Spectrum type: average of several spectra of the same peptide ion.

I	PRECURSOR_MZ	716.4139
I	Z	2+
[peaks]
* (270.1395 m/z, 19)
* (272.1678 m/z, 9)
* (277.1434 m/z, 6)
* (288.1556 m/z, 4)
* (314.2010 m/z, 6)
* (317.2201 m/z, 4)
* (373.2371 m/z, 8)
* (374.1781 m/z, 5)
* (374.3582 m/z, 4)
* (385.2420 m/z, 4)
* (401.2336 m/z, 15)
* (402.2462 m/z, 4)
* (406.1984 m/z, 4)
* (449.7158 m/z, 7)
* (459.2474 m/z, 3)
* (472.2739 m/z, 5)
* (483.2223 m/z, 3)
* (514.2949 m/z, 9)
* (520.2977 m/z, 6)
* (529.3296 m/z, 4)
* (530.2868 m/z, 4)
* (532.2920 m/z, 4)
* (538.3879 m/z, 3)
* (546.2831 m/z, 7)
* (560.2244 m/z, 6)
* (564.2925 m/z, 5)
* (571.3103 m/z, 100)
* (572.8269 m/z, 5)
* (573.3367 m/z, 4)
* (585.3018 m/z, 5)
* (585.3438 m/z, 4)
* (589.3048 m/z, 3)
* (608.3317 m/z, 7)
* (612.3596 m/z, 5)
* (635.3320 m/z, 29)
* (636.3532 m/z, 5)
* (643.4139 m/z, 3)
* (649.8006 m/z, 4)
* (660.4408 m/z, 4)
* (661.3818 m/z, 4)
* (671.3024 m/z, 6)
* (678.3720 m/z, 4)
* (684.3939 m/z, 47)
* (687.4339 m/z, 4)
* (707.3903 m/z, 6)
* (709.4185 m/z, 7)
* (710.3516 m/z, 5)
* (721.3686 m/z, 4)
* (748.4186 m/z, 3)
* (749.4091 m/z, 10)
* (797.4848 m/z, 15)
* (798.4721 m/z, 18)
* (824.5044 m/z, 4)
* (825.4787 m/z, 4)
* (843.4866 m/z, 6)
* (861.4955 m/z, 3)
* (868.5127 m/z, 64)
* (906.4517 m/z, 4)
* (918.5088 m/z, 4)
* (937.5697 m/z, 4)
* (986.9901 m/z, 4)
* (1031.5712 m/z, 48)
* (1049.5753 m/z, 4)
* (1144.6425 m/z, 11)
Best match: SSLLYALLGEIPR
How sure: confident
Alternatives: none in contention
Calculated monoisotopic mass: 1430.8133 Da | Backbone bonds with an ion: 9 of 12 | Order not fixed by the main ion series: S1-L3, P12-R13
Labelled peaks: 272.1678 -> y2 | 385.2420 -> y3 | 514.2949 -> y4 | 571.3103 -> y5 | 684.3939 -> y6 | 797.4848 -> y7 | 868.5127 -> y8 | 1031.5712 -> y9 | 1144.6425 -> y10 | 572.8269 -> y10²⁺ | 288.1556 -> b3 | 401.2336 -> b4 | 564.2925 -> b5 | 635.3320 -> b6 | 748.4186 -> b7 | 861.4955 -> b8 | 918.5088 -> b9 | 270.1395 -> b3-H2O | 546.2831 -> b5-H2O | 843.4866 -> b8-H2O | 373.2371 -> a4 | 707.3903 -> p-H2O²⁺ | 314.2010 -> internal SLL | 573.3367 -> y10²⁺ iso1

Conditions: Sample origin: Zea mays. Method used for fragmentation: CID.